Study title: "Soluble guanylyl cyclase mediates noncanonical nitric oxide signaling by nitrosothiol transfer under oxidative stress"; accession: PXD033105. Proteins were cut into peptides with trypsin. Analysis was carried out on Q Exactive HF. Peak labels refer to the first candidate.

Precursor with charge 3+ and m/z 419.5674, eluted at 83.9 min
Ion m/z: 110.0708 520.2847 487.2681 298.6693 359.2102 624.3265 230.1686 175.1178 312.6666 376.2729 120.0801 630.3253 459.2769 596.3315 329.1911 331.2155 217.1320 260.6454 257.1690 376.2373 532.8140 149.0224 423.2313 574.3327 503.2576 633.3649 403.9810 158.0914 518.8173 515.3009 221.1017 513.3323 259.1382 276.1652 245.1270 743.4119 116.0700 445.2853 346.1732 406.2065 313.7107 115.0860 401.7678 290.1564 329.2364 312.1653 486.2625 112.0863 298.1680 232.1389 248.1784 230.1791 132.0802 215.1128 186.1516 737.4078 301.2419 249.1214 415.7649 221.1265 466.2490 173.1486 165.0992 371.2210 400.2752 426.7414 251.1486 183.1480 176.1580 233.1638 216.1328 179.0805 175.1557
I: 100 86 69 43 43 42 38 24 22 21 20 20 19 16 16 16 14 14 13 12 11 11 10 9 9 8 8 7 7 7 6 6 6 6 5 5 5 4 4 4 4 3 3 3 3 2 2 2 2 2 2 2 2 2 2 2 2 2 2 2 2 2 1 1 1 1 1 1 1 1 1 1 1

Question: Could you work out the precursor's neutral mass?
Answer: 1255.680 Da, from (m/z − 1.00728) × 3.

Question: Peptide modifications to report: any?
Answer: Yes. Reportable: a TMT 6/10/11-plex tag on the N-terminus.

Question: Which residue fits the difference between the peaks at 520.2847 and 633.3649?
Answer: Taking the difference yields 113.0802, in agreement with leucine or isoleucine (L/I), residue mass 113.0841.

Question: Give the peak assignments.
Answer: 110.07 (Imm-H) | 520.28 (y4) | 487.27 (b2) | 359.21 (b1) | 624.33 (b3) | 230.17 (cleaved tag) | 175.12 (y1) | 312.67 (b3²⁺) | 120.08 (Imm-F) | 459.28 (a2) | 596.33 (a3) | 331.22 (a1) | 217.13 (PF-CO internal) | 260.65 (y4²⁺) | 423.23 (y3) | 503.26 (y4-NH3) | 633.36 (y5) | 158.09 (y1-NH3) | 259.14 (y2-NH3) | 276.17 (y2) | 245.13 (PF internal) | 346.17 (PFT internal) | 406.21 (y3-NH3) | 112.09 (Imm-R-NH3) | 737.41 (b4) | 249.12 (FT internal) | 221.13 (FT-CO internal) | 251.15 (HL internal)

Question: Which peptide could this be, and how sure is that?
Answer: [TMT6plex]-EQHLPFTR, 99%

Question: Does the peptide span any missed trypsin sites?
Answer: There are none.

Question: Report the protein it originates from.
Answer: Ankyrin-3 (Ank3, O70511, Rattus norvegicus), residues 954 to 961; it is shared, with other genes numbering 1.

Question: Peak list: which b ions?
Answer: b1, b2, b3 and b4.

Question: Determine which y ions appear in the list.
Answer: y1, y2, y3, y4 and y5.